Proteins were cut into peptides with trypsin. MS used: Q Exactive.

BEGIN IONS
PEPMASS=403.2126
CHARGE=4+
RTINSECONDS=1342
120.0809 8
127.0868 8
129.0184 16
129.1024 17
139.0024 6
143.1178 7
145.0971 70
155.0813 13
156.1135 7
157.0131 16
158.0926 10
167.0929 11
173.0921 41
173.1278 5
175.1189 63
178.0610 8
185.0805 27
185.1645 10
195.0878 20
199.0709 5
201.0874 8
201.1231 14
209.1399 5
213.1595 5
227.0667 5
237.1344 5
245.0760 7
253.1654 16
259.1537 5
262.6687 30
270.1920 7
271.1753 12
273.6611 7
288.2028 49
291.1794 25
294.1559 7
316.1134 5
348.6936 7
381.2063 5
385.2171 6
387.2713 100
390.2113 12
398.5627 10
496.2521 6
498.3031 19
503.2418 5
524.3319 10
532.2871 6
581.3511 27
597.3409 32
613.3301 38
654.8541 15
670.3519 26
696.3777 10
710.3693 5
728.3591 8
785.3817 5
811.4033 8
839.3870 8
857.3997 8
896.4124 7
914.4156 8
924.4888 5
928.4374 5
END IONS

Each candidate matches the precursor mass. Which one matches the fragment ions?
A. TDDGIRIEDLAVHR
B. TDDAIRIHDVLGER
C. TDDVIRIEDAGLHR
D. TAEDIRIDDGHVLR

Option: D; peptide: TAEDIRIDDGHVLR.

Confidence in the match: confident, 99%
Matched peaks:
175.1189  y1
288.2028  y2
387.2713  y3
524.3319  y4
262.6687  y4^2
581.3511  y5
291.1794  y5^2
696.3777  y6
348.6936  y6^2
811.4033  y7
924.4888  y8
597.3409  y10^2
398.5627  y10^3
654.8541  y11^2
173.0921  b2
158.0926  y1-NH3
270.1920  y2-H2O
271.1753  y2-NH3
532.2871  y9-NH3^2
710.3693  y12-H2O^2
155.0813  b2-H2O
145.0971  a2
167.0929  internal GH-CO
185.1645  internal VL-CO
195.0878  internal GH
201.0874  internal AE
209.1399  internal HV-CO
213.1595  internal VL
227.0667  internal ED-H2O
237.1344  internal HV
245.0760  internal ED
294.1559  internal GHV
316.1134  internal AED
385.2171  internal DIR
498.3031  internal DIRI